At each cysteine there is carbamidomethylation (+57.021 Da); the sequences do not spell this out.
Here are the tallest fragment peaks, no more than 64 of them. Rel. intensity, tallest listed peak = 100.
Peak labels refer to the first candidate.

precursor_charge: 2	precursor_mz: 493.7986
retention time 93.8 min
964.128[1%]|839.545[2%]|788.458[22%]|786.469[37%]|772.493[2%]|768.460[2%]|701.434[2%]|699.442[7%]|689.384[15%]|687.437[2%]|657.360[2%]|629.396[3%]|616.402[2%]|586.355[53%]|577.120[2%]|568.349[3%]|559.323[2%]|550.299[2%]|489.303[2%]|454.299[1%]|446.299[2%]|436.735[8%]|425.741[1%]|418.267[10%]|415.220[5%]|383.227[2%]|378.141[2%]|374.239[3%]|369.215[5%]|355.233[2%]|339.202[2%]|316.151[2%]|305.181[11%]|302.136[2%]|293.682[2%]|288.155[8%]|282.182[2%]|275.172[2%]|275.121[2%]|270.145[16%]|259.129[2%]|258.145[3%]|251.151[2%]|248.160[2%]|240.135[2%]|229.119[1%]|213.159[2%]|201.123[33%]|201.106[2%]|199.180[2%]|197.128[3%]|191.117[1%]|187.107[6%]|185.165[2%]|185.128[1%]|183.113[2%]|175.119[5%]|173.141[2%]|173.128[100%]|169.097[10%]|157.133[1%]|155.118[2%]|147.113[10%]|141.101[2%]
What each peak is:
- PA-CO internal, 141.101
- y1, 147.113
- AI-CO internal, 157.133
- PA internal, 169.097
- a2, 173.128
- b2-H2O, 183.113
- AI internal, 185.128
- b2, 201.123
- y2, 248.160
- b3-H2O, 270.145
- LPA internal, 282.182
- b3, 288.155
- y6^2, 293.682
- y3, 305.181
- PAIG internal, 339.202
- SLPA internal, 369.215
- b4-H2O, 383.227
- y4, 418.267
- y5, 489.303
- y6-H2O, 568.349
- y6, 586.355
- y7, 699.442
- y8-H2O, 768.460
- y8, 786.469
Likeliest peptide: SLSLPAIGTK
Confidence in the match: high
Other candidates: none
Formula: C44H79N11O14; Monoisotopic mass: 985.5808 Da; Bond coverage: 8 of 9; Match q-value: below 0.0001; From protein: Riboflavin biosynthesis protein RibD (B9G79_01785, A0A1Z3N4P9); Location: 6-15; Species: Bdellovibrio bacteriovorus; Precursor neutral mass: 985.583 Da; Order taken from the database: S1-L2

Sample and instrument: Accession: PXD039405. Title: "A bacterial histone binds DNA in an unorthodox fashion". Conditions of this sample: organism: Bdellovibrio bacteriovorus; material: cells; extract: whole cell extract; method: Q Exactive, HCD, 120 min gradient. Proteolysis: trypsin. The technique used to fragment the peptides was HCD.